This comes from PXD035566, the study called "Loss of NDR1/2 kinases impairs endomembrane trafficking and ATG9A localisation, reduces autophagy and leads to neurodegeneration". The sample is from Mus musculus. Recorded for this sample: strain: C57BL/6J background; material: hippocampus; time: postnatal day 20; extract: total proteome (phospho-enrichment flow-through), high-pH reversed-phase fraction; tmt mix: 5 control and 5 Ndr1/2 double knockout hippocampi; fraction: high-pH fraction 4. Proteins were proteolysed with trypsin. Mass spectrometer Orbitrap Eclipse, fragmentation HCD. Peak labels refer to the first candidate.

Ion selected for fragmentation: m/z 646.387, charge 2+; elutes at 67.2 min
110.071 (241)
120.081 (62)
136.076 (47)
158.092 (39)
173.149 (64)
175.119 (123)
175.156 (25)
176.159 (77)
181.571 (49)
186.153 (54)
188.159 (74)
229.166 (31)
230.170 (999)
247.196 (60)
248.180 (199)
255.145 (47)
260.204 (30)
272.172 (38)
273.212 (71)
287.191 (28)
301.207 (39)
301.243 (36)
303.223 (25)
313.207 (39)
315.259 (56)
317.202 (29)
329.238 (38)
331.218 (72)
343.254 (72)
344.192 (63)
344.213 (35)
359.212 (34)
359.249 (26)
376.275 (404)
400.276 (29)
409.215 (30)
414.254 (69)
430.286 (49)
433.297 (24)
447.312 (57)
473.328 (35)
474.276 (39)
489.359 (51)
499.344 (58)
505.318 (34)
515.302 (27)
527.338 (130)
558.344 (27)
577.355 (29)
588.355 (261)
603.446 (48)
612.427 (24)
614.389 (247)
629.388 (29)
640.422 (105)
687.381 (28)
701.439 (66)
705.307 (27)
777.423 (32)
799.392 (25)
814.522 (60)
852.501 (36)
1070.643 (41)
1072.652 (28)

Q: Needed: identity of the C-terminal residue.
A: K, lysine.

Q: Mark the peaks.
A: 230.170 is cleaved tag, 376.275 is y1, 588.355 is y3, 614.389 is precursor-CH4SO^2, 527.338 is b3-CH4SO, 640.422 is b4-CH4SO, 414.254 is b2-CH4SO, 701.439 is y4, 814.522 is y5, 474.276 is y2-NH3, 852.501 is b6-CH4SO, 359.249 is y1-NH3

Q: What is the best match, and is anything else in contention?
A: [TMT6plex]-M[Oxidation]TILPDK[TMT6plex]
Confidence: strong
Competing matches: [TMT6plex]-TM[Oxidation]ILPDK[TMT6plex] (very weak)
The peaks leave doubt about the order of one residue pair.

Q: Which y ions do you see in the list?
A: y1, y3, y4 and y5.

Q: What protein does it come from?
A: Synaptotagmin-11 (Syt11, Q9R0N3), residues 199 to 205.

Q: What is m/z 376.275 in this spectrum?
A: m/z 376.275 is identified as y1, representing the last residue (K), charge 1+.

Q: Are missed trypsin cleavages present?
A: None were missed.